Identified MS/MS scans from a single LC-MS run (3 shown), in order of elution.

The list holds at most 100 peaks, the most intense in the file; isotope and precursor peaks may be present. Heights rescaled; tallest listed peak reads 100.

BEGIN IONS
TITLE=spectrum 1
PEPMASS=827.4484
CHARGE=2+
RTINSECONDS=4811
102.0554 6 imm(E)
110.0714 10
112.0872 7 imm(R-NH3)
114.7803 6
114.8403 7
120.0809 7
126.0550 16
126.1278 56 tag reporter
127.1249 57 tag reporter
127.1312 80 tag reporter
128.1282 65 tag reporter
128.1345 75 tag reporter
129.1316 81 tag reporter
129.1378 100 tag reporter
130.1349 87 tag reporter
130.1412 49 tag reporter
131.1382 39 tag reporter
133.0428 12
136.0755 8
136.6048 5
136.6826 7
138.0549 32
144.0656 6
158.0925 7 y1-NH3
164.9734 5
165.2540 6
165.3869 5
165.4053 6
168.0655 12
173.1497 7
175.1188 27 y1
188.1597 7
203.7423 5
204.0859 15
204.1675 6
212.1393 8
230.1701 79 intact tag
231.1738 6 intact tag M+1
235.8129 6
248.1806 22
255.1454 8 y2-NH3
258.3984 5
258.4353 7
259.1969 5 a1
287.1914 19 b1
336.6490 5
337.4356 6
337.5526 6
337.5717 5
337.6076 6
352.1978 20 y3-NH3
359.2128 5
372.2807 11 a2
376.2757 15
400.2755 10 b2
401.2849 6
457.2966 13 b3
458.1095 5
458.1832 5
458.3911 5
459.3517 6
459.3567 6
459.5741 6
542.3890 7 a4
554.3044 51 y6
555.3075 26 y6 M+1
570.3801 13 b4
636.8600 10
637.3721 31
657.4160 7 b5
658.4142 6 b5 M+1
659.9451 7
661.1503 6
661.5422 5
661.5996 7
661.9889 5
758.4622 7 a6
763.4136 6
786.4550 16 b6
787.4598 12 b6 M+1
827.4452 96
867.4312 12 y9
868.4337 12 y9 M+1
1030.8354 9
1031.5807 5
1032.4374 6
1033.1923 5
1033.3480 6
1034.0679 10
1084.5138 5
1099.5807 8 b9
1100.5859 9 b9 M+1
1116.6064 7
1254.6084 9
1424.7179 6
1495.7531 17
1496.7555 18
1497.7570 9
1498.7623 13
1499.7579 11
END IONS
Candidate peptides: {"[TMT6plex]-GLGLSEPTDAGGPPR picked at isotope +1": "near certain, 99%"}

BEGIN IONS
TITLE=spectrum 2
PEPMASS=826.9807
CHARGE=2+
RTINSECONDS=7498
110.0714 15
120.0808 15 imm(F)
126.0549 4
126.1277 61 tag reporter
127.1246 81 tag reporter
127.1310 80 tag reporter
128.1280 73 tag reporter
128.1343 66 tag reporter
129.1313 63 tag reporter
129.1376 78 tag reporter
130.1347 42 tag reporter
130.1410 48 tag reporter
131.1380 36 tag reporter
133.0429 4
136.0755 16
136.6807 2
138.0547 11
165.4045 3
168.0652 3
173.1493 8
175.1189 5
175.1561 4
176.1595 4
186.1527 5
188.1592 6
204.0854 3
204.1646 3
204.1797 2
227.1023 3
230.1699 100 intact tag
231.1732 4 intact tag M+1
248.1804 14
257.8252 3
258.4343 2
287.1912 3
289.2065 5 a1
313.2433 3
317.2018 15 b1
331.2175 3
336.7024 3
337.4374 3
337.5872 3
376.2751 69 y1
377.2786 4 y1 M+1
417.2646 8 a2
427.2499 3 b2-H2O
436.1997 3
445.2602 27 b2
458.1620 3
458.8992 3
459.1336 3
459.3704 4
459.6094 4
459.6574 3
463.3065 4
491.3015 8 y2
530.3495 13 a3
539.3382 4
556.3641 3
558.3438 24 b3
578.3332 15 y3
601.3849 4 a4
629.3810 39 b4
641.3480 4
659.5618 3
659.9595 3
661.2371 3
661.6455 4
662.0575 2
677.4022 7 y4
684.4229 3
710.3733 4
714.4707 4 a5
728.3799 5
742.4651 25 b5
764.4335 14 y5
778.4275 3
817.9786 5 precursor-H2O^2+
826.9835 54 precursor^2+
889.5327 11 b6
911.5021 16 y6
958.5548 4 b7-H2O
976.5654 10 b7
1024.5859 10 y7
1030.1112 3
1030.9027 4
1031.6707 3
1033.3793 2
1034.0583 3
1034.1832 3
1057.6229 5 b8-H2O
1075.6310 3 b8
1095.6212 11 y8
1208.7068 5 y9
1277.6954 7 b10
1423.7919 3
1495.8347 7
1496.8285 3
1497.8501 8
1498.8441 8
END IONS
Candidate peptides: {"[TMT6plex]-SQLALFSVSDK[TMT6plex]": "near certain, 99%"}

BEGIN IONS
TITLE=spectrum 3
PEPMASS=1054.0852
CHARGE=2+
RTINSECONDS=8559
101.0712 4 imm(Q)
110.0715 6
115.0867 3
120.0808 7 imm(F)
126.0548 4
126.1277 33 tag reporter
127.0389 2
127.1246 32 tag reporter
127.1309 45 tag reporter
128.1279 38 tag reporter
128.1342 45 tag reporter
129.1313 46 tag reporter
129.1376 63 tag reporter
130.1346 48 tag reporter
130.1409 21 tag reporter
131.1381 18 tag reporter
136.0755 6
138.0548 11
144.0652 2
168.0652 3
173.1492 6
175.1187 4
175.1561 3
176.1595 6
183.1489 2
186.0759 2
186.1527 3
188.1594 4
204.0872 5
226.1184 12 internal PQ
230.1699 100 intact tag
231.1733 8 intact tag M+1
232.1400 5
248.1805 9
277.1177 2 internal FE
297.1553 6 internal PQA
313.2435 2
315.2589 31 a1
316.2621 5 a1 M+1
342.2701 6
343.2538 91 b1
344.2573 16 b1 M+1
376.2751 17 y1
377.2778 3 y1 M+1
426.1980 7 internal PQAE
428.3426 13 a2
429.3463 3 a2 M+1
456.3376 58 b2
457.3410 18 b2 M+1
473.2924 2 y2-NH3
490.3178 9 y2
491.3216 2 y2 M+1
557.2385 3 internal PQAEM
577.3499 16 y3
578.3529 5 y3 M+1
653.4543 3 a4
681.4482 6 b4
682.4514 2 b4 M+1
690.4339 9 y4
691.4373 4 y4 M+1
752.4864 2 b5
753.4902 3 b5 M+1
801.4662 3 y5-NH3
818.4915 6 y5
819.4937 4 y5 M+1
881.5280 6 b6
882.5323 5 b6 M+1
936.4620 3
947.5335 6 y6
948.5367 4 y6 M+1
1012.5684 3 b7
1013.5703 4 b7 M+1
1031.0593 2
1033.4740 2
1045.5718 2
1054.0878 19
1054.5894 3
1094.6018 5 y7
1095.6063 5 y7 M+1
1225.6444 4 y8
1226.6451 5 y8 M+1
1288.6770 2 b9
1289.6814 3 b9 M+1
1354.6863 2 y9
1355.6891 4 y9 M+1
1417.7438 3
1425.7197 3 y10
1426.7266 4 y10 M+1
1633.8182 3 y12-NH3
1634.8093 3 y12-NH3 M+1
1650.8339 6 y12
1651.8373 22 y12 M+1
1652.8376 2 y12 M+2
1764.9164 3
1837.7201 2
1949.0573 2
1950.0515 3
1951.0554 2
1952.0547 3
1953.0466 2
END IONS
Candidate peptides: {"[TMT6plex]-LLPQAEMFEQLSNK[TMT6plex] picked at isotope +1": "near certain, 99%"}

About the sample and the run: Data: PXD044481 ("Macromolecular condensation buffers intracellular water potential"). Biological source: Mus musculus. Conditions of this sample: material: primary lung fibroblasts; tmt channels: control, hypoosmotic, hyperosmotic, low temperature, high temperature (duplicates) mixed in one run. The protease used was trypsin. MS instrument: Q Exactive | fragmentation: HCD.